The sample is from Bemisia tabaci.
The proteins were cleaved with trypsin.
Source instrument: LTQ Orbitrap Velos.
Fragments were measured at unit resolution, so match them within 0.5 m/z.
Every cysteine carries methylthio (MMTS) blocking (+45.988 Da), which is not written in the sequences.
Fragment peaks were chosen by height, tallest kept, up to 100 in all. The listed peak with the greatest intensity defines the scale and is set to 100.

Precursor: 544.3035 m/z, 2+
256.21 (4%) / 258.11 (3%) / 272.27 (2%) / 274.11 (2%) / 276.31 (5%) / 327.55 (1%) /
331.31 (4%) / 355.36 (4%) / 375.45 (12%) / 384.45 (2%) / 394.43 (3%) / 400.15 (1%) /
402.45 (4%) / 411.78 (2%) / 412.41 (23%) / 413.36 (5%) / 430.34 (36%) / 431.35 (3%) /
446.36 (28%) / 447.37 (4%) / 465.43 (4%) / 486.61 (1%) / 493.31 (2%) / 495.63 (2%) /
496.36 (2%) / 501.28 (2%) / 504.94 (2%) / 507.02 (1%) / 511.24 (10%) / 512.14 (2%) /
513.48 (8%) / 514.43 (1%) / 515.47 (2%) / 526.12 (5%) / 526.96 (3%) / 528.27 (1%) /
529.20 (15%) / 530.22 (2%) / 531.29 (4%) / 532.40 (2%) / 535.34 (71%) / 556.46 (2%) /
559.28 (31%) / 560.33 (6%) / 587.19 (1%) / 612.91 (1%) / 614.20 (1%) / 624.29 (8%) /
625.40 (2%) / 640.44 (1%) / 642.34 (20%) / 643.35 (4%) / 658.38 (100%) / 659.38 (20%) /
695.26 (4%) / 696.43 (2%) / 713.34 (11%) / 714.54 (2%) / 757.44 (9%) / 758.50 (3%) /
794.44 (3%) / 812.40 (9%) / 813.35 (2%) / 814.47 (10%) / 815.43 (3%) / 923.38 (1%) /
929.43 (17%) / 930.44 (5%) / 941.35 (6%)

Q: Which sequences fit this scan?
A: GTDGVVLAVEK 0.99

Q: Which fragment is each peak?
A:
256.21,b3-H2O
258.11,y2-H2O
274.11,b3
430.34,b5
431.35,b5 isotope
446.36,y4
447.37,y4 isotope
511.24,b6-H2O
512.14,b6-H2O isotope
529.20,b6
530.22,b6 isotope
535.34,precursor-H2O 2+
559.28,y5
560.33,y5 isotope
624.29,b7-H2O
625.40,b7-H2O isotope
642.34,b7
643.35,b7 isotope
658.38,y6
659.38,y6 isotope
695.26,b8-H2O
696.43,b8-H2O isotope
713.34,b8
757.44,y7
758.50,y7 isotope
794.44,b9-H2O
812.40,b9
813.35,b9 isotope
814.47,y8
815.43,y8 isotope
929.43,y9
930.44,y9 isotope
941.35,b10

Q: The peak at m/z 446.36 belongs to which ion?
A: The m/z 446.36 peak is y4, meaning the last 4 residues (AVEK), charge 1+.

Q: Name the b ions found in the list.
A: b3, b5, b6, b7, b8, b9 and b10.